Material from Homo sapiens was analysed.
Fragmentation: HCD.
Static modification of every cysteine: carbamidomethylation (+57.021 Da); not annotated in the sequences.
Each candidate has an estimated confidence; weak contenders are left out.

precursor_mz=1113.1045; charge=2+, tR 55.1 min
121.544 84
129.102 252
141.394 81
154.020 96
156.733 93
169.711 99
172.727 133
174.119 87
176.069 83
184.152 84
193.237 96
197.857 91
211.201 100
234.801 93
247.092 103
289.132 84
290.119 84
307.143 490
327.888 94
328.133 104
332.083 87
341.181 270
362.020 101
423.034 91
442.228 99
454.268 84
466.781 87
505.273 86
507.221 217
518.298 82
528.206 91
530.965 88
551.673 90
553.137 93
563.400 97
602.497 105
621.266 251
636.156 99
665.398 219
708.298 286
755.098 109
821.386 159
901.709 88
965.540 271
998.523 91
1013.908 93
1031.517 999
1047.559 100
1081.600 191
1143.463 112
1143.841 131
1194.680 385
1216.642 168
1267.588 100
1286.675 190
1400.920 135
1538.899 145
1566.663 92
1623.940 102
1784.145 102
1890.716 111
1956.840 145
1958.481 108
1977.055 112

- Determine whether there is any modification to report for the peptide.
  None.

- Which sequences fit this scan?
  KTPDKLQQAALPLLSNAECK
Confidence in the match: very high, 99%
Runners-up: none

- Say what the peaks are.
  y(1)-H2O = 129.10, y(2)-H2O = 289.13, y(2)-NH3 = 290.12, y(2) = 307.14, internal PDK = 341.18, b(4) = 442.23, internal PDKL = 454.27, y(4) = 507.22, y(5) = 621.27, b(6)-H2O = 665.40, y(6) = 708.30, y(7) = 821.39, y(18)++ = 998.52, y(9) = 1031.52, b(10) = 1081.60, b(11) = 1194.68, y(12) = 1286.68

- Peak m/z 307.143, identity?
  The peak at m/z 307.143 belongs to y(2), i.e. the last 2 residues (CK), charge 1+.

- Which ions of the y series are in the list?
  y2, y4, y5, y6, y7, y9, y12 and y18.

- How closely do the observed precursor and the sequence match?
  The deviation from the calculated m/z of 1113.1016 is +2.6 ppm.